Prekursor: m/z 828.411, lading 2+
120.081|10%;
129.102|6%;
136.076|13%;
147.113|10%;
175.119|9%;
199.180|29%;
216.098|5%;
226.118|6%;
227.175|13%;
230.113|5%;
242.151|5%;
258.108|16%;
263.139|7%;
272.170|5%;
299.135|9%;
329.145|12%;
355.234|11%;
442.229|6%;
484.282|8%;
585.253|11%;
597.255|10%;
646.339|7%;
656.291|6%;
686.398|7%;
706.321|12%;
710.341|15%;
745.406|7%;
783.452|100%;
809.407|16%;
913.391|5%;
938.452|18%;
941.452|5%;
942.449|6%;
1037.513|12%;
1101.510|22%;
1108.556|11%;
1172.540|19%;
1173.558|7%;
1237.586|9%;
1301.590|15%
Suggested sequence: LIQEAYEVLM[Oxidation]DSTK [almost certain, 99%]
PTMs: oxidation on M10
Backbone bonds with an ion: 9 of 13
Neutral mass: 1654.807 Da
Peak labels: 129.102 = y1-H2O, 136.076 = Y immonium, 147.113 = y1, 199.180 = a2, 227.175 = b2, 230.113 = internal-QE-CO, 242.151 = internal-IQ, 258.108 = internal-QE, 329.145 = internal-QEA, 355.234 = b3, 442.229 = internal-IQEA, 484.282 = b4, 597.255 = y5, 646.339 = y6-CH4SO, 706.321 = y12-H2O 2+, 710.341 = y6, 745.406 = y7-CH4SO, 809.407 = y7, 938.452 = y8, 1037.513 = y9-CH4SO, 1101.510 = y9, 1108.556 = y10-CH4SO, 1172.540 = y10, 1237.586 = y11-CH4SO, 1301.590 = y11

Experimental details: The biological source of the sample is Arabidopsis thaliana. Experimental condition: material: seedlings; time: 8 days growth, 6 h biotin labelling; medium: liquid medium; extract: streptavidin-purified biotinylated proteins, on-bead trypsin digest. enzyme=trypsin. Instrument for these spectra: Q Exactive Plus.